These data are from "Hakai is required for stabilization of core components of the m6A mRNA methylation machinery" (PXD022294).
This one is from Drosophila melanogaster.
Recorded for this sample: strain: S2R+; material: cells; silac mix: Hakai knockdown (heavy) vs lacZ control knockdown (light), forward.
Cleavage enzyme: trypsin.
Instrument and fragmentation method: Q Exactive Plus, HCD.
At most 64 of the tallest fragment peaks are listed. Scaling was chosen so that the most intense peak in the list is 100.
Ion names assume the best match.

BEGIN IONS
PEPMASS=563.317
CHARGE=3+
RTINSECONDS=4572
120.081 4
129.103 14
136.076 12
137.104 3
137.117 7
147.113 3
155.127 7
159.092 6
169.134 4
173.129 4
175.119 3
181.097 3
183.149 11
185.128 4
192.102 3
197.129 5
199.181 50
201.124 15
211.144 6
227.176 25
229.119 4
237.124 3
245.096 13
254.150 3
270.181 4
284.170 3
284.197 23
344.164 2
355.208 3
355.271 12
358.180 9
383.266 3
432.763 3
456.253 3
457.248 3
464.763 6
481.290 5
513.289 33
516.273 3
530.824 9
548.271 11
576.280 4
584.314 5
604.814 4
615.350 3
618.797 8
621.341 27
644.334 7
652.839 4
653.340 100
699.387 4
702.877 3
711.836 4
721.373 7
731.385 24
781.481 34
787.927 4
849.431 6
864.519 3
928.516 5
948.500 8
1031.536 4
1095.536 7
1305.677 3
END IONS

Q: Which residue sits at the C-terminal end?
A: Lysine, K.

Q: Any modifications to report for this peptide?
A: Yes. Modification entry: oxidation on M7 and a heavy SILAC label on K15.

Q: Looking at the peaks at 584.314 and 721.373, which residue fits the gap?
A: The gap is 137.059, which matches histidine (H), residue mass 137.059.

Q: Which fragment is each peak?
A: 137.12 y(1)-18; 155.13 y(1); 169.13 int. VP-28; 183.15 int. PI-28; 197.13 int. VP; 199.18 a(2); 211.14 int. PI; 227.18 b(2); 254.15 int. GVP; 270.18 int. LGV; 284.17 y(2); 284.20 b(3); 355.21 y(3); 355.27 a(4); 358.18 int. PIM(+15.99); 383.27 b(4); 457.25 int. VPIM(+15.99); 516.27 y(9)-64^2; 548.27 y(9)^2; 584.31 y(5); 604.81 y(10)^2; 621.34 y(11)-64^2; 644.33 y(11)-18^2; 653.34 y(11)^2; 699.39 y(13)-64^2; 721.37 y(6); 731.39 y(13)^2; 787.93 y(14)^2; 849.43 y(7); 948.50 y(8); 1031.54 y(9)-64; 1095.54 y(9); 1305.68 y(11)

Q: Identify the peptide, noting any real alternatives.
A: LLGVPIM(+15.99)VQHTQAEK(+8.01) (firm, 99%)

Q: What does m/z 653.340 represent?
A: Ion y(11)^2 is the peak at m/z 653.340: the last 11 residues (PIMVQHTQAEK), charge 2+.

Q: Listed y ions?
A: y1, y2, y3, y5, y6, y7, y8, y9, y10, y11, y13 and y14.

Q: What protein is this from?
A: Caper, isoform A (Caper, Q9VM49), residues 302 to 316.

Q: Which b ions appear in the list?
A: b2, b3 and b4.